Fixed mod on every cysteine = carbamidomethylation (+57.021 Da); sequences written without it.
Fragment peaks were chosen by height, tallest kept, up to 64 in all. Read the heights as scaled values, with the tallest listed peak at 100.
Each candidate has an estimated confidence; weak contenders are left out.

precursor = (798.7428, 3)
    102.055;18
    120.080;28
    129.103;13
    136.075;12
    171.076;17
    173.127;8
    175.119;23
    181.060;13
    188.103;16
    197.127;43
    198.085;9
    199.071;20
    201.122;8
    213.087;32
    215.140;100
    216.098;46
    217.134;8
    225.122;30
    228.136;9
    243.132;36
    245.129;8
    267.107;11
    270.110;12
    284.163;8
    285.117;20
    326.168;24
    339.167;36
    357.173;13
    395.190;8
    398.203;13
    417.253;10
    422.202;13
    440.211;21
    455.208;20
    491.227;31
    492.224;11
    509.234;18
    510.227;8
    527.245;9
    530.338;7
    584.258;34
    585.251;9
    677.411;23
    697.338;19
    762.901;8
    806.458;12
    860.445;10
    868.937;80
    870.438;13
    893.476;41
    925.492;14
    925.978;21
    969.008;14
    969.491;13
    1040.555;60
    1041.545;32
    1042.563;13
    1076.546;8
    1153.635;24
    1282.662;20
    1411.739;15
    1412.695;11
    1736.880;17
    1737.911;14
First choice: ELNTSLPDLEEIFSEFLNKR
Estimated probability: 99%
Alternative assignments: none close
Modifications: none
Calculated mass: 2393.2115 Da
Precursor error: -2.0 ppm
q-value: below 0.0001
Measured neutral mass: 2393.207 Da
Order not fixed by the main ion series: E1-L2, P7-D8, N18-K19
Interpreted peaks:
    102.055;18 (a1)
    120.080;28 (imm(F))
    129.103;13 (?)
    136.075;12 (?)
    171.076;17 (?)
    173.127;8 (int. SL-CO)
    175.119;23 (y1)
    181.060;13 (?)
    188.103;16 (int. NT-CO)
    197.127;43 (?)
    198.085;9 (int. NT-H2O)
    199.071;20 (?)
    201.122;8 (int. SL)
    213.087;32 (int. PD)
    215.140;100 (a2)
    216.098;46 (int. NT)
    217.134;8 (?)
    225.122;30 (b2-H2O)
    228.136;9 (?)
    243.132;36 (b2)
    245.129;8 (?)
    267.107;11 (?)
    270.110;12 (?)
    284.163;8 (?)
    285.117;20 (?)
    326.168;24 (int. LPD)
    339.167;36 (b3-H2O)
    357.173;13 (b3)
    395.190;8 (?)
    398.203;13 (?)
    417.253;10 (y3)
    422.202;13 (?)
    440.211;21 (b4-H2O)
    455.208;20 (?)
    491.227;31 (?)
    492.224;11 (?)
    509.234;18 (?)
    510.227;8 (?)
    527.245;9 (b5-H2O)
    530.338;7 (y4)
    584.258;34 (int. PDLEE)
    585.251;9 (?)
    677.411;23 (y5)
    697.338;19 (int. PDLEEI)
    762.901;8 (y12^2)
    806.458;12 (y6)
    860.445;10 (y14-NH3^2)
    868.937;80 (y14^2)
    870.438;13 (?)
    893.476;41 (y7)
    925.492;14 (y15^2)
    925.978;21 (?)
    969.008;14 (y16^2)
    969.491;13 (?)
    1040.555;60 (y8)
    1041.545;32 (?)
    1042.563;13 (?)
    1076.546;8 (y18^2)
    1153.635;24 (y9)
    1282.662;20 (y10)
    1411.739;15 (y11)
    1412.695;11 (?)
    1736.880;17 (y14)
    1737.911;14 (?)

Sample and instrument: The sample was obtained from Arabidopsis thaliana. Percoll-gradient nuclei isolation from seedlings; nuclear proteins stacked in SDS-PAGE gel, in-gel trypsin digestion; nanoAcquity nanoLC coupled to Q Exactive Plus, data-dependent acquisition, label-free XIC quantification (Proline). The sample: strain: Col-0; material: seedling nuclei; time: 15-day-old seedlings; medium: MS medium with 1% sucrose; extract: nuclear protein extract. Enzyme used for proteolysis: trypsin. MS used: Q Exactive Plus.